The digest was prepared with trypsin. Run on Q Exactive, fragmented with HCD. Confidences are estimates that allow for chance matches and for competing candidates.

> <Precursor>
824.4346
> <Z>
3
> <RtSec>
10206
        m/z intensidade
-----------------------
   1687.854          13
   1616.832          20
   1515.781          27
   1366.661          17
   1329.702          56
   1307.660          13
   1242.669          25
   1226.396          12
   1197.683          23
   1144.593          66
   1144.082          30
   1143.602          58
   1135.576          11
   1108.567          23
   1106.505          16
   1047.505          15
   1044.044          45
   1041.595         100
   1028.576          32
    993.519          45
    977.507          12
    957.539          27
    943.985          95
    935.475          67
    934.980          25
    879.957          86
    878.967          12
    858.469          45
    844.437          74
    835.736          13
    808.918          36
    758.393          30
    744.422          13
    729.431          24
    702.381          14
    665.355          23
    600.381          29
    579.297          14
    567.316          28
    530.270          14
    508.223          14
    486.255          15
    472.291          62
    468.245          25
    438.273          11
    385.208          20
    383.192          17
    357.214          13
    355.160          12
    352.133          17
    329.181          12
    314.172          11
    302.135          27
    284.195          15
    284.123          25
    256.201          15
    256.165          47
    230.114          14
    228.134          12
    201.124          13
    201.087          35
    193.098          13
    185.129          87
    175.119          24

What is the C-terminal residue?
The residue is arginine (R).

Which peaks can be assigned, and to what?
y1 at 175.119, y4 at 472.291, y5 at 600.381, y6 at 729.431, y7 at 858.469, y8 at 957.539, y9 at 1028.576, y10 at 1143.602, y11 at 1242.669, y12 at 1329.702, y12^2 at 665.355, y13 at 1515.781, y13^2 at 758.393, y14 at 1616.832, y14^2 at 808.918, y15 at 1687.854, y15^2 at 844.437, y16^2 at 879.957, y17^2 at 943.985, y18^2 at 993.519, y19^2 at 1044.044, y20^2 at 1108.567, y21^2 at 1144.082, b2 at 185.129, b3 at 256.165, b4 at 385.208, b5 at 486.255, y4-NH3^2 at 228.134, y17-H2O^2 at 934.980, y17-NH3^2 at 935.475, y21-NH3^2 at 1135.576, b5-H2O at 468.245, b6-H2O at 567.316, a4 at 357.214, internal-AE at 201.087, internal-TV at 201.124, internal-AET-H2O at 284.123, internal-AET at 302.135, internal-LAE at 314.172, internal-TVQ at 329.181, y21^2 13C at 1144.593

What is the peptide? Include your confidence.
ALAETVQAATWSVDAVEEKPTVR
Est. probability: 99%

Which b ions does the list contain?
b2, b3, b4 and b5.

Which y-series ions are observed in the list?
y1, y4, y5, y6, y7, y8, y9, y10, y11, y12, y13, y14, y15, y16, y17, y18, y19, y20 and y21.

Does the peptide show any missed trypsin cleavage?
Zero.

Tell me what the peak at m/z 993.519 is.
Peak at m/z 993.519, assigned y18^2: the last 18 residues (VQAATWSVDAVEEKPTVR), charge 2+.